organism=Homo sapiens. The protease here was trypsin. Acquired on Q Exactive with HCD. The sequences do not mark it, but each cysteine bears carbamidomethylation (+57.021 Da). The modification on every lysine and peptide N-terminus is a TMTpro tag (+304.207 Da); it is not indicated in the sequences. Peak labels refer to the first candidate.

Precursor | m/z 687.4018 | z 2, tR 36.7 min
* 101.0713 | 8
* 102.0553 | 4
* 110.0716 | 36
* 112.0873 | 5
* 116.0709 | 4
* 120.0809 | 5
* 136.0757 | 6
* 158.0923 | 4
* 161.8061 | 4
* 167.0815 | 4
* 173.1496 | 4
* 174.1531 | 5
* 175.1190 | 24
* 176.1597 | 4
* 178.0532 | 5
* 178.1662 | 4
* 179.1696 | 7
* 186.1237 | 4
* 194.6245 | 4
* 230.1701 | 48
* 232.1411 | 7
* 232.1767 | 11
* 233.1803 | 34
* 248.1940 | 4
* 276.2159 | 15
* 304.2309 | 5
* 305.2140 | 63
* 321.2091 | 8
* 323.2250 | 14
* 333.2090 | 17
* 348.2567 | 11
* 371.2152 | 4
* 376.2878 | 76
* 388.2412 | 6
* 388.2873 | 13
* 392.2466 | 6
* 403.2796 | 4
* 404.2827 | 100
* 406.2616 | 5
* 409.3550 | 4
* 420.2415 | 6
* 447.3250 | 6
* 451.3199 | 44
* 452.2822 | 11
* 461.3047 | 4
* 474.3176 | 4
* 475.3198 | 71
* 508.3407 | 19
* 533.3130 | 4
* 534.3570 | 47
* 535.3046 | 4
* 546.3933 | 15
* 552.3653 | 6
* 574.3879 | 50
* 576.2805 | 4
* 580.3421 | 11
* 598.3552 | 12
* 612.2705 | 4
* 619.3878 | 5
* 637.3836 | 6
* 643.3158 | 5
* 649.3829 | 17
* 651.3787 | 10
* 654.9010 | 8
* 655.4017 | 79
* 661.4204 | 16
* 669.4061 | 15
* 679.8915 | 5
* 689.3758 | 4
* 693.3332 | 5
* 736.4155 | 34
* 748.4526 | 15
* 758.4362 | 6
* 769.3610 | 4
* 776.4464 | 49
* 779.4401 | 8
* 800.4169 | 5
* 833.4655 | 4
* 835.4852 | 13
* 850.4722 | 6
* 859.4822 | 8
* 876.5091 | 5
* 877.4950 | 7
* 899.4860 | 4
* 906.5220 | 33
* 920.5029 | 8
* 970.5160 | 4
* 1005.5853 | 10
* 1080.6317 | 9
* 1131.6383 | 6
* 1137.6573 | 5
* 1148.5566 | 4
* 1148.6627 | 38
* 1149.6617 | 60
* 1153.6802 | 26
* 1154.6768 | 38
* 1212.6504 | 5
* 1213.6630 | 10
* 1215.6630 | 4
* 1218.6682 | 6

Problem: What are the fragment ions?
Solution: 451.3199 is y(1), 598.3552 is y(2), 800.4169 is y(4), 899.4860 is y(5), 970.5160 is y(6), 404.2827 is b(1), 475.3198 is b(2), 574.3879 is b(3), 661.4204 is b(4), 776.4464 is b(5), 534.3570 is y(2)-CH4SO, 580.3421 is y(2)-H2O, 649.3829 is y(3)-CH4SO, 736.4155 is y(4)-CH4SO, 835.4852 is y(5)-CH4SO, 906.5220 is y(6)-CH4SO, 758.4362 is b(5)-H2O, 859.4822 is b(6)-CH4SO, 376.2878 is a(1), 447.3250 is a(2), 546.3933 is a(3), 748.4526 is a(5), 655.4017 is precursor-CH4SO 2+, 305.2140 is tag ion

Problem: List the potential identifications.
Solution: VAVSDM[Oxidation]K (99%)

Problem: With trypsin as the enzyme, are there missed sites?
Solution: None.

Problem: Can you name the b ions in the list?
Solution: b1, b2, b3, b4 and b5.

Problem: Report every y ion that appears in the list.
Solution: y1, y2, y4, y5 and y6.

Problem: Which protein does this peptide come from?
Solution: Cytoplasmic aconitate hydratase (ACO1, P21399), residues 380 to 386.